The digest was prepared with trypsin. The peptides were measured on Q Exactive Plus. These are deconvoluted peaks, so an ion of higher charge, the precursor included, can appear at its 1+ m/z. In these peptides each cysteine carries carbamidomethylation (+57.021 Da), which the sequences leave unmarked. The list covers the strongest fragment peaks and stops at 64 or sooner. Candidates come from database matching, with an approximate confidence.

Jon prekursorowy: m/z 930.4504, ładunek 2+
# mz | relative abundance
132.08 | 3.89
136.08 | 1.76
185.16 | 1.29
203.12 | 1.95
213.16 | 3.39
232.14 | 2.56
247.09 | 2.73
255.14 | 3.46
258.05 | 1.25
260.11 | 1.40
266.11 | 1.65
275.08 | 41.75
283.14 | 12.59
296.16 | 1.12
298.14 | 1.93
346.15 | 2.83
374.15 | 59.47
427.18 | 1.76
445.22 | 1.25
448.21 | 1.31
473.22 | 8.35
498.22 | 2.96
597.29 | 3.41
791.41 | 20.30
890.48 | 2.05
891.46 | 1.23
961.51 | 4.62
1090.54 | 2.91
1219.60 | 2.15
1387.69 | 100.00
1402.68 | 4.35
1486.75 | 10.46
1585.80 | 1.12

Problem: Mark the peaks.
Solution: 232.14 (y2); 247.09 (a2); 258.05 (b2-NH3); 260.11 (internal-CV); 275.08 (b2); 298.14 (internal-PAE); 346.15 (a3); 374.15 (b3); 427.18 (internal-PAEE); 445.22 (a4); 448.21 (y4); 473.22 (b4); 498.22 (internal-PAEEA); 597.29 (internal-PAEEAV); 791.41 (y7); 890.48 (y8); 961.51 (y9); 1090.54 (y10); 1219.60 (y11); 1387.69 (y13); 1486.75 (y14); 1585.80 (y15)

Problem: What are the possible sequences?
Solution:
1. NCVVPAEEAVPFVSEGR (99%)

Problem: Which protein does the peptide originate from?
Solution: Putative PUA domain protein (NVIE_018290, A0A060HHK2), residues 84 to 100.

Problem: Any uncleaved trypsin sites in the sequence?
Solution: There are none.

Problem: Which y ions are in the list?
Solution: y2, y4, y7, y8, y9, y10, y11, y13, y14 and y15.

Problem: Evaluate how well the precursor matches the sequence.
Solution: theoretical_mz=930.4515; error=-1.1 ppm.